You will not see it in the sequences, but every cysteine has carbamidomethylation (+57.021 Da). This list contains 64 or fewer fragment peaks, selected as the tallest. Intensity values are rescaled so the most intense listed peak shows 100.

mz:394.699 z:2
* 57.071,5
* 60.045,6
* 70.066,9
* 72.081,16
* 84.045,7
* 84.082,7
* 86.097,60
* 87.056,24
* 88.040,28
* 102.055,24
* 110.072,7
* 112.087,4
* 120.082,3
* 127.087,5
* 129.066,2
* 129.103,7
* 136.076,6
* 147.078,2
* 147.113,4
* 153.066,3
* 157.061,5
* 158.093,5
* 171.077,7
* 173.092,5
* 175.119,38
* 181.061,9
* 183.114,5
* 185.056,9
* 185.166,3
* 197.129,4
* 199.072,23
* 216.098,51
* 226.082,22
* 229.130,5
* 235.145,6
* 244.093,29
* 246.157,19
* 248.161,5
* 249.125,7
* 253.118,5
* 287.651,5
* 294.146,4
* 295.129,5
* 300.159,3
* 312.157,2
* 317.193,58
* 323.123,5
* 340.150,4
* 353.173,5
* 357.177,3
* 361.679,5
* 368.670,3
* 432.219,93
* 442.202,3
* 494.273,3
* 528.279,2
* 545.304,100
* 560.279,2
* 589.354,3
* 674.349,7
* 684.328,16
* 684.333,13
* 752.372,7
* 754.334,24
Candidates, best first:
- NELDAAR: 98%
Mods: none
Cleavages seen: 6 of 6
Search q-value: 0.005
Protein match: NAD-specific glutamate dehydrogenase (gdhB, Q9HZE0)
Neutral mass: 787.383 Da
Order taken from the database: none
Matched peaks: 84.045 [immonium E-H2O]; 86.097 [immonium L/I]; 87.056 [a1]; 88.040 [immonium D]; 102.055 [immonium E]; 112.087 [immonium R-NH3]; 158.093 [y1-NH3]; 175.119 [y1]; 216.098 [a2]; 226.082 [b2-H2O]; 229.130 [y2-NH3]; 244.093 [b2]; 246.157 [y2]; 317.193 [y3]; 340.150 [b3-NH3]; 357.177 [b3]; 432.219 [y4]; 528.279 [y5-NH3]; 545.304 [y5]; 674.349 [y6]

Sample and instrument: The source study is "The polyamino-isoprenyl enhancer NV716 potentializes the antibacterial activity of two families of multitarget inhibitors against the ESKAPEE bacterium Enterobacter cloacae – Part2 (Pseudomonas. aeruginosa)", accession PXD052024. This sample is of Pseudomonas aeruginosa BWHPSA046 origin. Recorded for this sample: strain: PAO1; material: total cell lysate; extract: streptavidin enrichment of desthiobiotin-clicked proteins. The enzyme used for digestion was trypsin. The measurements were made on Q Exactive Plus. Note that fragments of known charge are reported as if singly charged.